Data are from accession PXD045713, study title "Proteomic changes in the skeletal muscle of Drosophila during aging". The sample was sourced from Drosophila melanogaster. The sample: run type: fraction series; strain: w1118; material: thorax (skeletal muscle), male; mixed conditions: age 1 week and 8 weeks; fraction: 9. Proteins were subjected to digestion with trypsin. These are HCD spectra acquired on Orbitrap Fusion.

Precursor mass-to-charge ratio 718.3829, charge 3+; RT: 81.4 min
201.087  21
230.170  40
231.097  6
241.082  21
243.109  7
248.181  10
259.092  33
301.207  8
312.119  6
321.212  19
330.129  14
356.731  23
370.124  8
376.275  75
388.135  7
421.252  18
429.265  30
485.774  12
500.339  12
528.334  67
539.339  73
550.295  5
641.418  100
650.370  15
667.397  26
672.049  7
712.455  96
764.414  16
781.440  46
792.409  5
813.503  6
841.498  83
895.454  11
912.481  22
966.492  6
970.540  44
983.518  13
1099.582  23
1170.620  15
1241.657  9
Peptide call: (+229.16)-AQVLAEEEAAMNQYK(+229.16) (0.99)
Modified residues: a TMT 6/10/11-plex tag on the N-terminus and a TMT 6/10/11-plex tag on K15
Theoretical neutral mass: 2152.1240 Da
Precursor mass error: +1.3 ppm
Explained intensity: 91%
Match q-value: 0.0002
Observed mass: 2152.127 Da
Peaks accounted for: 201.09 = AE internal | 230.17 = intact tag | 231.10 = EE-28 internal | 241.08 = EE-18 internal | 243.11 = NQ internal | 259.09 = EE internal | 301.21 = b1 | 312.12 = AEE-18 internal | 330.13 = AEE internal | 370.12 = EEE-18 internal | 376.28 = y1 | 388.14 = EEE internal | 429.27 = b2 | 500.34 = a3 | 528.33 = b3 | 539.34 = y2 | 641.42 = b4 | 650.37 = y3-17 | 667.40 = y3 | 712.46 = b5 | 764.41 = y4-17 | 781.44 = y4 | 813.50 = a6 | 841.50 = b6 | 895.45 = y5-17 | 912.48 = y5 | 966.49 = y6-17 | 970.54 = b7 | 983.52 = y6 | 1099.58 = b8 | 1170.62 = b9 | 1241.66 = b10